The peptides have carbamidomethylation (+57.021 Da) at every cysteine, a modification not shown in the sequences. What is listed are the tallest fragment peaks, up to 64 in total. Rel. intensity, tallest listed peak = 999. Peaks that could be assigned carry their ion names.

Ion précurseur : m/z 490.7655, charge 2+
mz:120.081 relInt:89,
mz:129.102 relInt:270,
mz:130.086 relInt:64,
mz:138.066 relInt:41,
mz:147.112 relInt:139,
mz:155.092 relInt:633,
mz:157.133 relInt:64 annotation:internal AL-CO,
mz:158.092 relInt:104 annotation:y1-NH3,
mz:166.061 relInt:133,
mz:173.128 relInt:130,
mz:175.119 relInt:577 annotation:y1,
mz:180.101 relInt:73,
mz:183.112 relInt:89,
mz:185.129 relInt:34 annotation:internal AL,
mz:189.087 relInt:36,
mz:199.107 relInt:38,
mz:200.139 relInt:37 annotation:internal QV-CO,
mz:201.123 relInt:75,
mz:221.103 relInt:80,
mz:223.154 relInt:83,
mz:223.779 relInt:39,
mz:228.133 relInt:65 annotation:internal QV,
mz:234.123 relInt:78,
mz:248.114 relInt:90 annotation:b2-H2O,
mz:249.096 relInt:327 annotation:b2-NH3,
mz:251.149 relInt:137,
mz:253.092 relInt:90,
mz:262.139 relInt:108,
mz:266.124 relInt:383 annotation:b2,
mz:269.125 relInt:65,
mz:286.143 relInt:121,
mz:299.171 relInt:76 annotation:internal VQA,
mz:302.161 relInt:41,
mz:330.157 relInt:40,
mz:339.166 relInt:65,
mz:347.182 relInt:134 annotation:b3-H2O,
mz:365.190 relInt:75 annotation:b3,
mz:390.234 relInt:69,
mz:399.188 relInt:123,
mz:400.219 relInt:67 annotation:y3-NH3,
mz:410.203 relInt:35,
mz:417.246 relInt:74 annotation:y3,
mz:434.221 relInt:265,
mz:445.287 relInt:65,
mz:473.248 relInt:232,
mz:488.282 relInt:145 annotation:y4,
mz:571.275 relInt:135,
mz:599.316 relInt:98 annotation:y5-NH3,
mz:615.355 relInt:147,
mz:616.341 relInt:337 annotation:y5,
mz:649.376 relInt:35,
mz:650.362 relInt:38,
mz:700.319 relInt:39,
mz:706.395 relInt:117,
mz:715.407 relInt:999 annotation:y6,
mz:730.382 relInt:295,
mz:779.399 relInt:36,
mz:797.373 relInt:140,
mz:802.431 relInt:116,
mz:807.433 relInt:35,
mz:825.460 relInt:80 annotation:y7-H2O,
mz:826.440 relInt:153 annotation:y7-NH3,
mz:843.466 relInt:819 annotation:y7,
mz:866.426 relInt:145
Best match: HQVQALER
Assignment confidence: 0.99
Chemical formula: C41H69N15O13
Calculated monoisotopic mass: 979.5199 Da
Precursor mass error: -3.5 ppm
Explained intensity: 50%
Cleavages seen: 6 of 7
Protein match: RIMS-binding protein 3 (Rimbp3, Q3V0F0)
Location: 551-558
Taxon: Mus musculus
Neutral mass: 979.516 Da
Residues whose order the peaks leave open: L6-E7

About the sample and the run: Organism of origin: Mus musculus. Sample conditions: material: male germ cells; time: round spermatids; fraction: fraction 1. Protease for the digest: trypsin. Acquired on Q Exactive HF with HCD.